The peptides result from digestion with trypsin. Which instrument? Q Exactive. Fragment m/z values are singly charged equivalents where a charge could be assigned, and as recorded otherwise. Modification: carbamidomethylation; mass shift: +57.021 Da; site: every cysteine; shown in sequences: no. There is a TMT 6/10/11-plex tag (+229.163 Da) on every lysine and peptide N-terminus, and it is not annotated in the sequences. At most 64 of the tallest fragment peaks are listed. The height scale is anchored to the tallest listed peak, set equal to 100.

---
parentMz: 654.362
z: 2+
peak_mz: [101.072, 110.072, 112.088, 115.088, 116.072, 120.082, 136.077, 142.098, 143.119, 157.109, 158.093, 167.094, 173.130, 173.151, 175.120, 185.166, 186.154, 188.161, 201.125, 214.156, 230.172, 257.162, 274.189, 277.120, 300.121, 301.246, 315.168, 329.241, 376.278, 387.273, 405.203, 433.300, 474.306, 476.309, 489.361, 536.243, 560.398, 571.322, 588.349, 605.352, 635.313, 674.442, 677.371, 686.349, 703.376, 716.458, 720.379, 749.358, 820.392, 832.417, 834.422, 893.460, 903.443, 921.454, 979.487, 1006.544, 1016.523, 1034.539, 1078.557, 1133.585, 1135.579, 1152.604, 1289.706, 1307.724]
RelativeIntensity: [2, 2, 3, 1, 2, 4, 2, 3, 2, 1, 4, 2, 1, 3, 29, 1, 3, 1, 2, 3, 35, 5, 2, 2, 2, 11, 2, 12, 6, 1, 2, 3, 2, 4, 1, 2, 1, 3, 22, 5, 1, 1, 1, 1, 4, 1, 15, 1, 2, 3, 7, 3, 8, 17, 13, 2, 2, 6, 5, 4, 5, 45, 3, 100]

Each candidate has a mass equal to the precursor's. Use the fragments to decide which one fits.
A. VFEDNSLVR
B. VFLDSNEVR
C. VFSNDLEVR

Result: A, VFEDNSLVR.

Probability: 99%
Ion assignments: 175.12 [y1] | 274.19 [y2] | 387.27 [y3] | 474.31 [y4] | 588.35 [y5] | 703.38 [y6] | 832.42 [y7] | 979.49 [y8] | 329.24 [b1] | 476.31 [b2] | 605.35 [b3] | 720.38 [b4] | 834.42 [b5] | 921.45 [b6] | 1034.54 [b7] | 157.11 [y1-18] | 158.09 [y1-17] | 257.16 [y2-17] | 571.32 [y5-17] | 686.35 [y6-17] | 903.44 [b6-18] | 1016.52 [b7-18] | 301.25 [a1] | 893.46 [a6] | 1006.54 [a7] | 1307.72 [p] | 173.13 [internal-SL-28] | 201.13 [internal-SL] | 277.12 [internal-FE] | 315.17 [internal-NSL] | 112.09 [Imm-R-17] | 120.08 [Imm-F] | 230.17 [intact tag]